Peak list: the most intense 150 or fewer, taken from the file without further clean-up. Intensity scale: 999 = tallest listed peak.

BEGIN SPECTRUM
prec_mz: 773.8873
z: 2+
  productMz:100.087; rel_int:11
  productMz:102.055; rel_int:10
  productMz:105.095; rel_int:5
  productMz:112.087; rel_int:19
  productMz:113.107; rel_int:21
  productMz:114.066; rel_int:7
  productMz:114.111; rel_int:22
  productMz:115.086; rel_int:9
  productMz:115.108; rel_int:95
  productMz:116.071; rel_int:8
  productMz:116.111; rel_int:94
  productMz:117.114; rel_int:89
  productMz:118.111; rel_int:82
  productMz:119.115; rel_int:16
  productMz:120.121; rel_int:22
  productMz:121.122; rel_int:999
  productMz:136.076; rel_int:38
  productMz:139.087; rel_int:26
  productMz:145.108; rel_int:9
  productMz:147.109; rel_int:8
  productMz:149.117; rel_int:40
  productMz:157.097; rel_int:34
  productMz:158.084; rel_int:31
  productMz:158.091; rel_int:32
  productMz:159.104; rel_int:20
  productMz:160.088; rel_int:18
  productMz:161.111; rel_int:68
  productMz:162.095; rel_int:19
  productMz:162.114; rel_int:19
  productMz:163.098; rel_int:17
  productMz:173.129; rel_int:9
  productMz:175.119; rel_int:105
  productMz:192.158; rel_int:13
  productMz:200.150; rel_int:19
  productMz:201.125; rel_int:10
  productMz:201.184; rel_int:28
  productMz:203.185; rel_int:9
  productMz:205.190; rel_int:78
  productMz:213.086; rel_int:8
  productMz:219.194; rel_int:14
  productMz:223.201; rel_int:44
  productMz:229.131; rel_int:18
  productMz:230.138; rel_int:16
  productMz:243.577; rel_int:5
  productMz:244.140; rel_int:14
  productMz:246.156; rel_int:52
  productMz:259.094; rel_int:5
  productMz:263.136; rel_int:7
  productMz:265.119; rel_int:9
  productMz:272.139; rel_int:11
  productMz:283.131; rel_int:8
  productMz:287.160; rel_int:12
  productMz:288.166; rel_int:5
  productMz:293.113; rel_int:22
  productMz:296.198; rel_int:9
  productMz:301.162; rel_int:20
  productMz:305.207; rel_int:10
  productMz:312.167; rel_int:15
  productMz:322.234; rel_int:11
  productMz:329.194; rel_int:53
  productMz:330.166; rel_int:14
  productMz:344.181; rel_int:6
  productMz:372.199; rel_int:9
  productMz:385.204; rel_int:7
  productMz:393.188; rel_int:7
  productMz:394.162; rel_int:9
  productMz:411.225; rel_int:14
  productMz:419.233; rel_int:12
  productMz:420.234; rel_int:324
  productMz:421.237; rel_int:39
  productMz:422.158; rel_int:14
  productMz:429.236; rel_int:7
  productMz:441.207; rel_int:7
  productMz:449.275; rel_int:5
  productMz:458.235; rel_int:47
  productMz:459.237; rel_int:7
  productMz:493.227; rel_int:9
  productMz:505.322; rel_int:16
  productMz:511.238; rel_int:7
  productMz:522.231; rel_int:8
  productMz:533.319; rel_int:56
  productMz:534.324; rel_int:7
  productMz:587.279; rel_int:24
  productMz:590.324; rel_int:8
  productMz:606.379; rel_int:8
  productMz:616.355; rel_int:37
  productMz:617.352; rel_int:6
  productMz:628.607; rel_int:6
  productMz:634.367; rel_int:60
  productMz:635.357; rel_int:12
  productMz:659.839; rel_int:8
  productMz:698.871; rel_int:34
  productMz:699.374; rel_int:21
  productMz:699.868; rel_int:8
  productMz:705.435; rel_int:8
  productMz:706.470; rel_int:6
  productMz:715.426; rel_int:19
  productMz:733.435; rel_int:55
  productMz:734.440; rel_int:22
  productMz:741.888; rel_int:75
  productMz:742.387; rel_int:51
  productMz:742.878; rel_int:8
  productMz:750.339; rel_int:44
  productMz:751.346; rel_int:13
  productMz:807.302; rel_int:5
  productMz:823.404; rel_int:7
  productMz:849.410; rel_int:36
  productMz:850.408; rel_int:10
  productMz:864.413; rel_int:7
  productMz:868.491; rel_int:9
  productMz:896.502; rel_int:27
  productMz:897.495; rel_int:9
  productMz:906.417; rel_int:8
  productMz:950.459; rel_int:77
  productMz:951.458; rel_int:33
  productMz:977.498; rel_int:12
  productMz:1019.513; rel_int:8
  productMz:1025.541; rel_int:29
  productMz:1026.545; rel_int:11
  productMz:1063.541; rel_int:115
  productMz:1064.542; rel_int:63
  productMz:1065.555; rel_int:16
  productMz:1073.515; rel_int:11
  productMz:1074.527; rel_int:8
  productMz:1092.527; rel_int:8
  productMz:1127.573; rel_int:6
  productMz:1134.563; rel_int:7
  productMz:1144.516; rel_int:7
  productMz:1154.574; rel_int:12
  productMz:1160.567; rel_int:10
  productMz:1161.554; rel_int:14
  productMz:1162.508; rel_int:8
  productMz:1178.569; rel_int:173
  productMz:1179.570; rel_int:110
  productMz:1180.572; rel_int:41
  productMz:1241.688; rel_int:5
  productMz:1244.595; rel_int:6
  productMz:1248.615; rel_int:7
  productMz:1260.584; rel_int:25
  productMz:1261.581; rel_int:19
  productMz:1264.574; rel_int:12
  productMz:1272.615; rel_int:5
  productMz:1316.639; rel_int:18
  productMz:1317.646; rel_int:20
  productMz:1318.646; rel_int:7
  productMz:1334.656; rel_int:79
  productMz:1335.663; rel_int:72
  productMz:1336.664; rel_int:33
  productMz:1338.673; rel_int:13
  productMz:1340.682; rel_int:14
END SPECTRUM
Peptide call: (itraq8)-DITVYEEM(ox)AR
Posterior probability: 0.99
Theoretical neutral mass: 1545.7652 Da; Mass error: -3.3 ppm; Share of listed intensity explained: 61%; Backbone bonds with an ion: 9 of 9; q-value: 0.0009; Protein match: Uncharacterized protein (PTTT1_LOCUS31259, A0A8J9SQ49); Neutral mass: 1545.760 Da; Stretches of unproven order: none
Assignments: imm. E 102.06, imm. R-NH3 112.09, reporter ion 113.11, reporter ion 114.11, reporter ion 115.11, reporter ion 116.11, reporter ion 117.11, reporter ion 118.11, reporter ion 119.12, reporter ion 120.12, reporter ion 121.12, imm. Y 136.08, y1-NH3 158.09, y1 175.12, y2-NH3 229.13, y2 246.16, y3-CH4SO 329.19, y3 393.19, b1 420.23, b1 13C 421.24, y4-CH4SO 458.24, y4-CH4SO 13C 459.24, TVYE internal 493.23, a2 505.32, y4 522.23, b2 533.32, b2 13C 534.32, y5-CH4SO 587.28, a3 606.38, b3-H2O 616.36, b3 634.37, b4-H2O 715.43, b4 733.44, b4 13C 734.44, parent-CH4SO²⁺ 741.89, parent-CH4SO²⁺ 13C 742.39, y6-CH4SO 750.34, y6-CH4SO 13C 751.35, y7-CH4SO 849.41, y7-CH4SO 13C 850.41, b5 896.50, b6 1025.54, b6 13C 1026.55, y9-CH4SO 1063.54, y9-CH4SO 13C 1064.54, b7 1154.57

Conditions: Biological source: Phaeodactylum tricornutum. The enzyme used for digestion was trypsin. The spectra were recorded on LTQ Orbitrap Velos.